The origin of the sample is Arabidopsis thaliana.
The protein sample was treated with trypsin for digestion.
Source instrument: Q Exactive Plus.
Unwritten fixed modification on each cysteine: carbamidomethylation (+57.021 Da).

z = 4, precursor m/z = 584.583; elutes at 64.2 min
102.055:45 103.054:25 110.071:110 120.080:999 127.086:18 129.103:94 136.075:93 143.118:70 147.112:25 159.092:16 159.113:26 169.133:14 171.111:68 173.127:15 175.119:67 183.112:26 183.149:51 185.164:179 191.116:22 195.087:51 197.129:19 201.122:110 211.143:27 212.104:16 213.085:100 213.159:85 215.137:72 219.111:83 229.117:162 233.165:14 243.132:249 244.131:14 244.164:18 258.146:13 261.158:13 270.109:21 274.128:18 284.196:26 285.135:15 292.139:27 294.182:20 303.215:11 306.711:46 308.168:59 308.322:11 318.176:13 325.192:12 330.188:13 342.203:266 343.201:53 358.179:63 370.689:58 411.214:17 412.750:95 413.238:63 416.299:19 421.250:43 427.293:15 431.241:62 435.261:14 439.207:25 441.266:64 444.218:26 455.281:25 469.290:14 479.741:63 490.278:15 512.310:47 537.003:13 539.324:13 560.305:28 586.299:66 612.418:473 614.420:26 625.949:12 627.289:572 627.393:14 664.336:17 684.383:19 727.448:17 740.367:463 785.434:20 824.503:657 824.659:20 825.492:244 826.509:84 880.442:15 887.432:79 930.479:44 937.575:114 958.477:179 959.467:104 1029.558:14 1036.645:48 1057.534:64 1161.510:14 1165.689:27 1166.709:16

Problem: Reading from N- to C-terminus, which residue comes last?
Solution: Residue: arginine (R).

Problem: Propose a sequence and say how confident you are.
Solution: RGGSPGDLFAVIEVIPDPVLKR
Reliability: high, 99%

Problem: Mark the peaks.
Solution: immonium E at 102.055, immonium F at 120.080, int AV-28 at 143.118, int PV-28 at 169.133, int AV at 171.111, y1 at 175.119, int IP-28 at 183.149, int VI-28 at 185.164, int FA-28 at 191.116, int PV at 197.129, int DL-28 at 201.122, int IP at 211.143, int PD at 213.085, int VI at 213.159, int IE-28 at 215.137, int FA at 219.111, int DL at 229.117, int LF-28 at 233.165, int IE at 243.132, int LF at 261.158, int PGD at 270.109, int AVI at 284.196, y2 at 303.215, y5(2+) at 306.711, a4 at 330.188, int VIE at 342.203, b4 at 358.179, b8(2+) at 370.689, y7(2+) at 412.750, int AVIE at 413.238, y3 at 416.299, int VIEV at 441.266, b9(2+) at 444.218, y8(2+) at 469.290, b10(2+) at 479.741, y5 at 612.418, b7 at 627.289, y6 at 727.448, b8 at 740.367, y7 at 824.503, b9 at 887.432, a10 at 930.479, y8 at 937.575, b10 at 958.477, y9 at 1036.645, b11 at 1057.534, y10 at 1165.689

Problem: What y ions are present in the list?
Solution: y1, y2, y3, y5, y6, y7, y8, y9 and y10.

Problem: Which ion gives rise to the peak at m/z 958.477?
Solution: Assignment for m/z 958.477: b10, i.e. the first 10 residues (RGGSPGDLFA), charge 1+.

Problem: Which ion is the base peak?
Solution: The identity of the m/z 120.080 peak is immonium F: the immonium ion of phenylalanine.

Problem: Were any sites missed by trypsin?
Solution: 2, after R1 and K21.